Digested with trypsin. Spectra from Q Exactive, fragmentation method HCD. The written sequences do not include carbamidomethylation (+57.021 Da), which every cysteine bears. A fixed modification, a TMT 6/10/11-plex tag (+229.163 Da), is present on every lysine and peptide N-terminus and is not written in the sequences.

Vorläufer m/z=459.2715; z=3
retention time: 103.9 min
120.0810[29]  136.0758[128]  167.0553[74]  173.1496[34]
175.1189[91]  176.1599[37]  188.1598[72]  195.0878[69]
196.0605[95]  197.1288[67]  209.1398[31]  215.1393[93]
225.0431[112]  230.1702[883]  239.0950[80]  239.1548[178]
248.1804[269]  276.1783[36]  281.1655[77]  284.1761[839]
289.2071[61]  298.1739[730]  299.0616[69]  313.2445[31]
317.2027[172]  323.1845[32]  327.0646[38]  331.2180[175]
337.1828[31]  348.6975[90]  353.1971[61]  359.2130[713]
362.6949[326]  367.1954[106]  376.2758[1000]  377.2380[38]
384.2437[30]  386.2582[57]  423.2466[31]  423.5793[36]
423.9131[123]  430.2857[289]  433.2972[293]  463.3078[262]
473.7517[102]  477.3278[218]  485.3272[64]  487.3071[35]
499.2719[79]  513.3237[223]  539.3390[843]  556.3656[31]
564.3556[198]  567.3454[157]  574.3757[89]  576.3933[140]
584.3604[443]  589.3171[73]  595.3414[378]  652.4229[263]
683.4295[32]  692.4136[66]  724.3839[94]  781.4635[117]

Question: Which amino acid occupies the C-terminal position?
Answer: Lysine, written K.

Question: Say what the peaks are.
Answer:
  136.0758 immonium Y
  230.1702 cleaved tag
  298.1739 b3^2+
  331.2180 a1
  359.2130 b1
  362.6949 b4^2+
  376.2758 y1
  430.2857 a2
  539.3390 y2
  567.3454 a3
  595.3414 b3
  652.4229 y3
  724.3839 b4
  781.4635 y4

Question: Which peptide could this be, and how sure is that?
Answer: EVHELYK - almost certain

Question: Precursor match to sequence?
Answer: The calculated m/z equals 459.2710; accordingly, the error equals +1.0 ppm.

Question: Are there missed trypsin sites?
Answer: There are none.

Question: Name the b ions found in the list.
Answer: b1, b3 and b4.

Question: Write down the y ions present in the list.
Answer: y1, y2, y3 and y4.